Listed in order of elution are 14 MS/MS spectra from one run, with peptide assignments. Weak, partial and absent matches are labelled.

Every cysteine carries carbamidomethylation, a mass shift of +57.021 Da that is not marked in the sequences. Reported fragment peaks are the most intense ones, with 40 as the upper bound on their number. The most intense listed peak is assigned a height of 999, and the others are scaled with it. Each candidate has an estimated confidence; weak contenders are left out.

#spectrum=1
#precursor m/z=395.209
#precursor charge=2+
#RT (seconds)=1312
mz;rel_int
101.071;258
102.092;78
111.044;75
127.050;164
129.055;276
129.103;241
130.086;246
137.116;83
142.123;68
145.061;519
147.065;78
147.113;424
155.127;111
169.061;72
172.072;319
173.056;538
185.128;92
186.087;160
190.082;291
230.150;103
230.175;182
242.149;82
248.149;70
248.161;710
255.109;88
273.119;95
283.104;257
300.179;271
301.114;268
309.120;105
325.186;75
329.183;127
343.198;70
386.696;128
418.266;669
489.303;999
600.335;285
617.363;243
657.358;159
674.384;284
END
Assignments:
147.113	y1 +K
248.161	y2 +T
418.266	y4 +GI
489.303	y5 +A
617.363	y6 +Q
674.384	y7 +G
173.056	b2 +N(deam)G
301.114	b3 +Q
129.103	y1-H2O
130.086	y1-NH3
230.150	y2-H2O
600.335	y6-NH3
300.179	y6-H2O++
657.358	y7-NH3
329.183	y7-NH3++
283.104	b3-H2O
145.061	a2
273.119	a3
386.696	precursor-NH3++
186.087	internal GQ
242.149	internal AGI
343.198	internal AGIT
101.071	imm Q
Top hit: N(deam)GQAGITK - 0.99
Explained intensity: 76%

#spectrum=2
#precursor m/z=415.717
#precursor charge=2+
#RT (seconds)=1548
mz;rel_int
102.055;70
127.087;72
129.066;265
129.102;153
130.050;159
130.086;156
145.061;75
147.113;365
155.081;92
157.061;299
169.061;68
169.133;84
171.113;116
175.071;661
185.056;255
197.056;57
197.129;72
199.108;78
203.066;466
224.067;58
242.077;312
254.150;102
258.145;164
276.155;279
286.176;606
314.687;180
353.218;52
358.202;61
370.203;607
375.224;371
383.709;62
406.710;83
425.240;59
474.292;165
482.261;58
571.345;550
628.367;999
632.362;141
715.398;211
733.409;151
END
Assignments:
147.113	y1 +K
276.155	y2 +E
375.224	y3 +V
474.292	y4 +V
571.345	y5 +P
286.176	y5++
628.367	y6 +G
314.687	y6++
715.398	y7 +S
358.202	y7++
203.066	b2 +N(deam)S
129.102	y1-H2O
130.086	y1-NH3
258.145	y2-H2O
185.056	b2-H2O
242.077	b3-H2O
175.071	a2
406.710	precursor-H2O++
127.087	internal GP-CO
145.061	internal SG
155.081	internal GP
169.133	internal PV-CO
197.129	internal PV
254.150	internal GPV
353.218	internal GPVV
425.240	internal PVVE
102.055	imm E
Top hit: N(deam)SGPVVEK - 0.99
Explained intensity: 76%

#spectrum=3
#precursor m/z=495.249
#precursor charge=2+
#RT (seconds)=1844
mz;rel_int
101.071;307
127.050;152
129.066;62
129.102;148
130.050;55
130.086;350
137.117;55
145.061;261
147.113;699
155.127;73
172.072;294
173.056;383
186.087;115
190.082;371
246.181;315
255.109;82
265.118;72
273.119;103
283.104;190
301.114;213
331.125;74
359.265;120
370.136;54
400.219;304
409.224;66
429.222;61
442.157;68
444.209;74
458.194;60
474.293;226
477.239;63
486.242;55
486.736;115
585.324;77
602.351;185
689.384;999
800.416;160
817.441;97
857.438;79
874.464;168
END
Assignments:
147.113	y1 +K
246.181	y2 +V
359.265	y3 +L
474.293	y4 +D
602.351	y5 +Q
689.384	y6 +S
817.441	y7 +Q
409.224	y7++
874.464	y8 +G
173.056	b2 +N(deam)G
301.114	b3 +Q
129.102	y1-H2O
130.086	y1-NH3
585.324	y5-NH3
800.416	y7-NH3
400.219	y7-H2O++
857.438	y8-NH3
429.222	y8-NH3++
283.104	b3-H2O
370.136	b4-H2O
145.061	a2
273.119	a3
486.242	precursor-H2O++
486.736	precursor-NH3++
186.087	internal GQ
331.125	internal SQD
444.209	internal SQDL
101.071	imm Q
Top hit: N(deam)GQSQDLVK - 0.99
Explained intensity: 81%

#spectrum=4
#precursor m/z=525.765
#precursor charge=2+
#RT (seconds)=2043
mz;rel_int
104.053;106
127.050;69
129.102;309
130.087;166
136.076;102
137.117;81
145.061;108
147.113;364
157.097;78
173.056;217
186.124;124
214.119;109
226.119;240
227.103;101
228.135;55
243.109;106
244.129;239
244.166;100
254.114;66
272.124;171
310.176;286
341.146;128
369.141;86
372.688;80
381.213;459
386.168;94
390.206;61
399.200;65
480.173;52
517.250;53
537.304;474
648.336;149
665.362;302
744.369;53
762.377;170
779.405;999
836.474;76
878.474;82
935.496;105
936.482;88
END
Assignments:
147.113	y1 +K
310.176	y2 +Y
381.213	y3 +A
537.304	y5 +GV
665.362	y6 +Q
779.405	y7 +N
390.206	y7++
878.474	y8 +V
935.496	y9 +G
173.056	b2 +N(deam)G
272.124	b3 +V
386.168	b4 +N
129.102	y1-H2O
130.087	y1-NH3
648.336	y6-NH3
762.377	y7-NH3
254.114	b3-H2O
369.141	b4-NH3
145.061	a2
244.129	a3
517.250	precursor-NH3++
157.097	internal GV
186.124	internal VN-CO
214.119	internal VN
228.135	internal GVA
243.109	internal NQ
399.200	internal GVNQ
136.076	imm Y
Top hit: N(deam)GVNQGVAYK - 0.99
Explained intensity: 83%

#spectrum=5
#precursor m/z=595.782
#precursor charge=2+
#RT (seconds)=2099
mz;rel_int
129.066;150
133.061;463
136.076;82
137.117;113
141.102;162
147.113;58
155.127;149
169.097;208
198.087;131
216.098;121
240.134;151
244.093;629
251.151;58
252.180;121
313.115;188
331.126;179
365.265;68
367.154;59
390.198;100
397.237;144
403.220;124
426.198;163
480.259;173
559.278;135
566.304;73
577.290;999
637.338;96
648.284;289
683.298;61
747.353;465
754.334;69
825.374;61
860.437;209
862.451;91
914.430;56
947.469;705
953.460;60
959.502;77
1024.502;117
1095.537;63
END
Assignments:
147.113	y1 +K
390.198	y3 +NE
648.284	y5 +EE
747.353	y6 +V
860.437	y7 +L
947.469	y8 +S
244.093	b2 +N(deam)Q
331.126	b3 +S
313.115	b3-H2O
426.198	b4-H2O
216.098	a2
Top hit: N(deam)QSLVEENEK - 0.70; alternatively NQ(deam)SLVEENEK - 0.30

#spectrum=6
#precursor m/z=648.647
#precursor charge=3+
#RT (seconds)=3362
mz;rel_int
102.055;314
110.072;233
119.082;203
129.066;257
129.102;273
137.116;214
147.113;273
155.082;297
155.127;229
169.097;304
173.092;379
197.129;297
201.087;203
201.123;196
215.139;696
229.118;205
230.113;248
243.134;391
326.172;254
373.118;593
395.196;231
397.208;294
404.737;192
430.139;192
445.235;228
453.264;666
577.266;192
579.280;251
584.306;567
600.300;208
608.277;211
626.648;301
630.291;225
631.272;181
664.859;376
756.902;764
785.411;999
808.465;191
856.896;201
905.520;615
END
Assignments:
808.465	y7
404.737	y7++
905.520	y8 +P
453.264	y8++
664.859	y12++
756.902	y14++ +PS
785.411	y15++ +G
608.277	internal PSGQTH
110.072	imm H
Top hit: QN(deam)MGPSGQTHPPPQTLPR - 0.55; alternatively Q(deam)NMGPSGQTHPPPQTLPR - 0.30

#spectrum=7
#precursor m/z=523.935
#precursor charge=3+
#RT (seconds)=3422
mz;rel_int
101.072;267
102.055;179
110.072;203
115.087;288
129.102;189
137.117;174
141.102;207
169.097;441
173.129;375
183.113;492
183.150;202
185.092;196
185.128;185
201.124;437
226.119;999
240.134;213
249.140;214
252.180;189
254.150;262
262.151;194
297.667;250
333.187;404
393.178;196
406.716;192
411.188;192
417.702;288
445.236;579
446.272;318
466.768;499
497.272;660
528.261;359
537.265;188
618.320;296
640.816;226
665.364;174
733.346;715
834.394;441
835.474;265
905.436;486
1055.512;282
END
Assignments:
262.151	y2 +SR
333.187	y3 +A
446.272	y4 +L
618.320	y6 +GD
733.346	y7 +N(deam)
834.394	y8 +T
417.702	y8++
905.436	y9 +A
537.265	y11++ +PA
201.124	b2 +VT
497.272	b5 +APQ
665.364	b7 +PA
1055.512	y11-H2O
528.261	y11-H2O++
640.816	y13-H2O++
183.113	b2-H2O
254.150	b3-H2O
173.129	a2
141.102	internal AP-CO
169.097	internal AP
185.128	internal LA
226.119	internal PQ
240.134	internal PAA
101.072	imm Q
Top hit: VTAPQPAATN(deam)GDLASR - 0.99
Explained intensity: 69%

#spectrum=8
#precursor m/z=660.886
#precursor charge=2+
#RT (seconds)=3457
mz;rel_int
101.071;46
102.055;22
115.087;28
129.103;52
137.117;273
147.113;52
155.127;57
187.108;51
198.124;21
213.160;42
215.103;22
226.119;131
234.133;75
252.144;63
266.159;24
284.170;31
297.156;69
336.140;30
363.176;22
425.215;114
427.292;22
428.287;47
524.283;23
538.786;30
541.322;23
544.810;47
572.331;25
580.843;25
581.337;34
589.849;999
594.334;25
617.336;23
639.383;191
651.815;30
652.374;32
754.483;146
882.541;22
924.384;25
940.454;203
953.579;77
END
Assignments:
147.113	y1 +K
428.287	y4 +PAL
754.483	y7 +PTK
882.541	y8 +Q
953.579	y9 +A
541.322	y10++ +Q
589.849	y11++ +P
129.103	y1-H2O
580.843	y11-H2O++
581.337	y11-NH3++
115.087	a1
652.374	precursor-NH3++
198.124	internal PQ-CO
226.119	internal PQ
297.156	internal PQA
425.215	internal PQAQ
101.071	imm Q
Top hit: (carb)-VPQAQPTKPALK - 0.99
Explained intensity: 59%

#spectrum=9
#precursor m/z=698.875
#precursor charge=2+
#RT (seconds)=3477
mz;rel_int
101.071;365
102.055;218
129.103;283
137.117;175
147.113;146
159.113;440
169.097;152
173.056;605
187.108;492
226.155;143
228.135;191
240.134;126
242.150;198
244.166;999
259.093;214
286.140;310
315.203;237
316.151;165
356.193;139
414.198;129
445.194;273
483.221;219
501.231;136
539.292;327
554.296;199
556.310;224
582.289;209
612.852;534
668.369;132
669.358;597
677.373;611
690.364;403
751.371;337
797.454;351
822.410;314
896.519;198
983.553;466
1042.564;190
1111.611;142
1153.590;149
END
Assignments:
147.113	y1 +K
244.166	y2 +P
315.203	y3 +A
669.358	y6 +PQE
797.454	y7 +K
896.519	y8 +V
983.553	y9 +S
1111.611	y10 +Q
556.310	y10++
612.852	y11++ +L
173.056	b1 +(carb)-E
286.140	b2 +L
414.198	b3 +Q
501.231	b4 +S
1153.590	b10
129.103	y1-H2O
226.155	y2-H2O
554.296	y5-H2O
483.221	b4-H2O
582.289	b5-H2O
690.364	precursor-NH3++
159.113	internal SV-CO
169.097	internal AP
187.108	internal SV
242.150	internal LQ
101.071	imm Q
102.055	imm E
Top hit: (carb)-ELQSVKPQEAPK - 0.99
Explained intensity: 73%

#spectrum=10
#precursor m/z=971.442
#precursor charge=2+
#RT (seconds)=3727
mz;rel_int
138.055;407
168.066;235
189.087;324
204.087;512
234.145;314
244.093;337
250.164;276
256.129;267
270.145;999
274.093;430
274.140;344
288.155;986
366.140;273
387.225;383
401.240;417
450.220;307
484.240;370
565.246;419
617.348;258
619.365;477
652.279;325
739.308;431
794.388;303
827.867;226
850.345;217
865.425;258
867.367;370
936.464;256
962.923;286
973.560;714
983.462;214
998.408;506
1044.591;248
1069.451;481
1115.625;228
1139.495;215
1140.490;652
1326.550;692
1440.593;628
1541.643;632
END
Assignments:
234.145	y2 +SK
450.220	y4 +SE
565.246	y5 +N(deam)
652.279	y6 +S
739.308	y7 +S
867.367	y8 +Q
998.408	y9 +M
1069.451	y10 +A
1140.490	y11 +A
1326.550	y13 +GE
1440.593	y14 +N
1541.643	y15 +T
827.867	y16++ +L
189.087	b2 +ST
288.155	b3 +V
401.240	b4 +L
850.345	y8-NH3
270.145	b3-H2O
962.923	precursor-NH3++
Top hit: STVLTNGEAAMQSSN(deam)SESK - 0.99
Explained intensity: 57%

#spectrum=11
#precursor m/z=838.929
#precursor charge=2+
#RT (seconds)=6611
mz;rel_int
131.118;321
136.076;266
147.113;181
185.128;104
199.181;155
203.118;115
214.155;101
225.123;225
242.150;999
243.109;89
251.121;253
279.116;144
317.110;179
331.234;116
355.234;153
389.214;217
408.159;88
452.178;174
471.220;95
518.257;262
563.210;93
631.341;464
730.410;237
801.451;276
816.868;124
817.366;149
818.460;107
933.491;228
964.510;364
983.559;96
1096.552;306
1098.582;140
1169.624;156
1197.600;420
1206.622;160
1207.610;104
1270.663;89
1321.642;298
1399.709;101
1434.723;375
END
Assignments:
147.113	y1 +K
389.214	y3 +NQ
518.257	y4 +E
631.341	y5 +L
730.410	y6 +V
801.451	y7 +A
964.510	y8 +Y
1206.622	y10 +NQ
1321.642	y11 +D
1434.723	y12 +L
242.150	b2 +LQ
355.234	b3 +L
225.123	b2-NH3
214.155	a2
243.109	internal NQ
471.220	internal QLDN
136.076	imm Y
Top hit: LQLDNQYAVLENQK via the M+1 peak - 0.90
Explained intensity: 56%

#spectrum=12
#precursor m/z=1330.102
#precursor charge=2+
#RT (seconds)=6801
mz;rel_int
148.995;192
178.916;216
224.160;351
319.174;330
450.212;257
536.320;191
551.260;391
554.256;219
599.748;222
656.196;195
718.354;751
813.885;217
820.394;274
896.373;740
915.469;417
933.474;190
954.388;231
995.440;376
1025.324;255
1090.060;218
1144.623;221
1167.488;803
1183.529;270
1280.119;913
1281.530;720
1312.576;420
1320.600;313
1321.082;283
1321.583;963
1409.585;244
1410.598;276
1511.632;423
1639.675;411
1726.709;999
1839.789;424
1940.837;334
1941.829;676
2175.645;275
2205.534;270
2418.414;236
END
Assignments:
319.174	y3 +GSR
450.212	y4 +M
551.260	y5 +T
896.373	y8 +SEE
995.440	y9 +V
1167.488	y11 +GD
1281.530	y12 +N
1409.585	y13 +Q
1639.675	y15 +ET
1726.709	y16 +S
1839.789	y17 +L
1940.837	y18 +T
718.354	b7
1320.600	precursor-H2O++
1321.082	precursor-NH3++
1321.583	precursor-NH3++ isotope
1410.598	y13 isotope
1941.829	y18 isotope
Top hit: FQGASNLTLSETQNGDVSEETMGSR via the M+1 peak - 0.90
Explained intensity: 59%

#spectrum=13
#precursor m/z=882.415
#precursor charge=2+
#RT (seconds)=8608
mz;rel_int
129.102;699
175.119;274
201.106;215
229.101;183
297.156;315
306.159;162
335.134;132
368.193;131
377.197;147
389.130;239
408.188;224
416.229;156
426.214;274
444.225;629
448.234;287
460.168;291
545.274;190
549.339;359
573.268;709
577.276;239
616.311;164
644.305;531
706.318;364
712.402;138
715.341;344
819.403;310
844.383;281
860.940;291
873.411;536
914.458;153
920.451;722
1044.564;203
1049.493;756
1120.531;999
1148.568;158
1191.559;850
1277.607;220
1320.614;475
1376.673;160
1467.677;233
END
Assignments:
175.119	y1 +R
306.159	y2 +M
377.197	y3 +A
448.234	y4 +A
577.276	y5 +E
706.318	y6 +E
819.403	y7 +L
920.451	y8 +T
1049.493	y9 +E
1120.531	y10 +A
1191.559	y11 +A
1320.614	y12 +E
1467.677	y13 +F
297.156	b3 +(pyro)-QGK
444.225	b4 +F
573.268	b5 +E
644.305	b6 +A
715.341	b7 +A
844.383	b8 +E
426.214	b4-H2O
416.229	a4
545.274	a5
616.311	a6
873.411	precursor-H2O++
Top hit: (pyro)-QGKFEAAETLEEAAMR - 0.99
Explained intensity: 72%

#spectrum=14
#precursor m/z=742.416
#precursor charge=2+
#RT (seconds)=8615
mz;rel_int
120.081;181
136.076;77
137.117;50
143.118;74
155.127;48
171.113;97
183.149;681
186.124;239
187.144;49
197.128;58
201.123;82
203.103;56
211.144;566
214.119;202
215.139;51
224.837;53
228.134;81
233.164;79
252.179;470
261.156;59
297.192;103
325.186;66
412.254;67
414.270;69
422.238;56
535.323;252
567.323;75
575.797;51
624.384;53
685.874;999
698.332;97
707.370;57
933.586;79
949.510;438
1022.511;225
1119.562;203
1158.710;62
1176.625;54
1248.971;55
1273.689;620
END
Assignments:
949.510	y8
1273.689	y11 +PAR
1022.511	b9-NH3
Top hit: (ac)-PAPARNHRPRGGR - 0.60

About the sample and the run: Organism(s): Homo sapiens. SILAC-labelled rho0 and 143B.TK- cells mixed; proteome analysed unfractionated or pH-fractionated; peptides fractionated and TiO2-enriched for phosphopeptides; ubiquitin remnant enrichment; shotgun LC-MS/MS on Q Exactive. Conditions of this sample: material: cells; strain: 143B.TK- and its rho0 derivative (mixed); method: SILAC labelling, Q Exactive; silac mix: rho0 cells versus parental 143B.TK- cells. Protease used: trypsin. Fragmentation = HCD.